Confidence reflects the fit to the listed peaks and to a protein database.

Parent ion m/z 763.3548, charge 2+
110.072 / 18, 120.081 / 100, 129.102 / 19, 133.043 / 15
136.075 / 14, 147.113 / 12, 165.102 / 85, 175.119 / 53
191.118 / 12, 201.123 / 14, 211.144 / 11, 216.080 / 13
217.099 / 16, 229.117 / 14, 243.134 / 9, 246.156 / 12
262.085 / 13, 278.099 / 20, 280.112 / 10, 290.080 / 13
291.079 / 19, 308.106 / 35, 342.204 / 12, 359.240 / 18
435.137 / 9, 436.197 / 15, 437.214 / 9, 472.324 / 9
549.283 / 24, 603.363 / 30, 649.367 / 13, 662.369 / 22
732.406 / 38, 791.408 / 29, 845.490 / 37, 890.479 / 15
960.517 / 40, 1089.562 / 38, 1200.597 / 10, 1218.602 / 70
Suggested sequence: FC[Carbamidomethyl]EEDIEMILAR, probability 99%
Modifications: carbamidomethylation on C2; Elemental formula: C65H104N16O22S2; Calculated mass: 1524.6953 Da; Mass error: -0.1 ppm; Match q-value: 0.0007; Residues the ladder does not order: F1-C2
Peaks accounted for: 120.081 [imm(F)], 133.043 [imm(C(cam))], 175.119 [y1], 201.123 [int DI-CO], 229.117 [int DI], 243.134 [int IE], 246.156 [y2], 262.085 [int C[Carbamidomethyl]E-CO], 280.112 [a2], 290.080 [int C[Carbamidomethyl]E], 308.106 [b2], 359.240 [y3], 472.324 [y4], 603.363 [y5], 732.406 [y6], 845.490 [y7], 960.517 [y8], 1089.562 [y9], 1200.597 [y10-H2O], 1218.602 [y10]

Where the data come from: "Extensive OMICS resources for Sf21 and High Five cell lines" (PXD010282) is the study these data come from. The study's record names Spodoptera frugiperda and Trichoplusia ni. Conditions of this sample: strain: Sf21; material: cells; extract: tryptic peptides, high pH reversed-phase prefractionated; method: MaxQuant Andromeda peak list, HCD FTMS. Proteolytic enzyme: trypsin. Charge deconvolution was applied to those fragments whose charge was readable.